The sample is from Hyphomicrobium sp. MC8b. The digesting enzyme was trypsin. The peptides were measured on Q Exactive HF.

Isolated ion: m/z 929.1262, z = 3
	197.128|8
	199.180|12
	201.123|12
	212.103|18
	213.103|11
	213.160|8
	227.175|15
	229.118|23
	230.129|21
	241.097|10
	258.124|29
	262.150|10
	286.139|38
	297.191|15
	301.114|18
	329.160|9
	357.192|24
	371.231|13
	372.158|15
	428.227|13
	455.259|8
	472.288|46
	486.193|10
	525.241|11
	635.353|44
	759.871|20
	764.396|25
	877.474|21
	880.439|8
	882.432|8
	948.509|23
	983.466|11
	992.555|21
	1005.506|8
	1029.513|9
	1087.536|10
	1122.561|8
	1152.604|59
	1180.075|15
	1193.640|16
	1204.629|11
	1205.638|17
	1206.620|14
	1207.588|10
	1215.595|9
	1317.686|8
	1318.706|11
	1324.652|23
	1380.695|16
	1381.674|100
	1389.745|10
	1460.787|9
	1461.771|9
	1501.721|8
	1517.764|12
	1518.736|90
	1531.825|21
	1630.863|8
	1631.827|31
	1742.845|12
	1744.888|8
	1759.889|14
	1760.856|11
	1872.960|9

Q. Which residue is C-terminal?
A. R, arginine.

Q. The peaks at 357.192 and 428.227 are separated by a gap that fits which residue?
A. The residue mass of alanine (A) is 71.037, which matches the gap of 71.035.

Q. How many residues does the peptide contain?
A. Peptide length = 26 residues.

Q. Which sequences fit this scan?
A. VAWANADNALQIHGGN[Deamidated]GFALEYPISR
Match probability: 98%

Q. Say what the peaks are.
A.
internal IS: 201.123
internal AW-CO: 230.129
internal AW: 258.124
y2: 262.150
internal NAD: 301.114
internal AWA: 329.160
b3: 357.192
b4: 428.227
y4-NH3: 455.259
y4: 472.288
b5-NH3: 525.241
y5: 635.353
b15²⁺: 759.871
y6: 764.396
y7: 877.474
y16²⁺: 880.439
y8: 948.509
y19²⁺: 1029.513
y21²⁺: 1122.561
y10: 1152.604
y12: 1324.652
y13: 1381.674
b15-NH3: 1501.721
b15: 1518.736
y15: 1631.827
y16-NH3: 1742.845
y16: 1759.889
y17: 1872.960

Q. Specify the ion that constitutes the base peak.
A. The m/z 1381.674 peak is y13, meaning the last 13 residues (GGNGFALEYPISR), charge 1+.